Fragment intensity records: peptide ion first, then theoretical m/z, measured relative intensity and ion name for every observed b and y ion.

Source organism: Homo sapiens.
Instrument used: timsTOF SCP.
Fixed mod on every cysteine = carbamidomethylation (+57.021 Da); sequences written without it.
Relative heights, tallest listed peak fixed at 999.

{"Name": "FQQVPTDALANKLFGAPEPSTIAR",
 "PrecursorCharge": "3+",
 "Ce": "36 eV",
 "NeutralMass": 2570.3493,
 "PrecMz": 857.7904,
 "mass": [276.134,404.193,435.738,460.288,471.256,503.261,547.320,573.301,644.373,693.891,701.362,713.888,750.912,773.415,786.431,787.422,816.389,842.973,851.452,870.468,878.491,941.505,998.527,1000.510,1035.055,1071.547,1145.595,1148.618,1258.679],
 "height": [138,999,239,79,47,227,84,17,76,114,62,160,84,66,111,198,17,64,67,210,94,69,52,52,124,99,72,86,42],
 "ion": ["b2","b3","y8++","y4","y9++","b4","y5","y11++","y6","y13++","b6","b13++","y14++","y7","y15++","b14++","b7","y16++","b16++","y8","y17++","y9","y10","b9","y20++","b10","y11","y22++","y12"]}

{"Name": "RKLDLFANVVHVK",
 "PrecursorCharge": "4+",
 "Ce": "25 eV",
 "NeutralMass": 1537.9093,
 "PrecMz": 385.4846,
 "mass": [257.161,285.203,383.240,482.309,513.314,581.377,626.398,695.420,766.457,844.504],
 "height": [903,567,999,384,375,125,375,480,298,259],
 "ion": ["b4++","b2","y3","y4","b4","y5","b5","y6","y7","b7"]}

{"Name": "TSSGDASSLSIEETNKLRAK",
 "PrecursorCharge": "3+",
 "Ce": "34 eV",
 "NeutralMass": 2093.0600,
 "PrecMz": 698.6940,
 "mass": [276.119,448.167,487.335,544.807,606.237,615.430,644.865,701.407,729.473,744.923,788.439,823.957,830.521,881.471,909.981,953.497,959.563,1088.606],
 "height": [315,90,413,683,68,285,639,285,503,353,977,608,180,421,533,999,165,428],
 "ion": ["b3","b5","y4","y9++","b7","y5","y11++","y12++","y6","y13++","y14++","y15++","y7","y16++","y17++","y18++","y8","y9"]}

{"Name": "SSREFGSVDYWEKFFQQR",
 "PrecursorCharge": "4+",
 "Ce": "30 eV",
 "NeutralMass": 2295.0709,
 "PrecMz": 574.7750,
 "mass": [303.178,331.172,427.238,431.236,460.215,578.305,584.799,607.283,657.791,664.305,666.330,722.312,723.844,725.373,751.337,773.378,853.468,982.510,1168.590],
 "height": [440,206,373,999,266,60,506,60,380,333,426,380,340,133,739,180,306,246,180],
 "ion": ["y2","b3","y6++","y3","b4","y4","y8++","b5","b11++","b6","y9++","b12++","y10++","y5","b7","y11++","y6","y7","y8"]}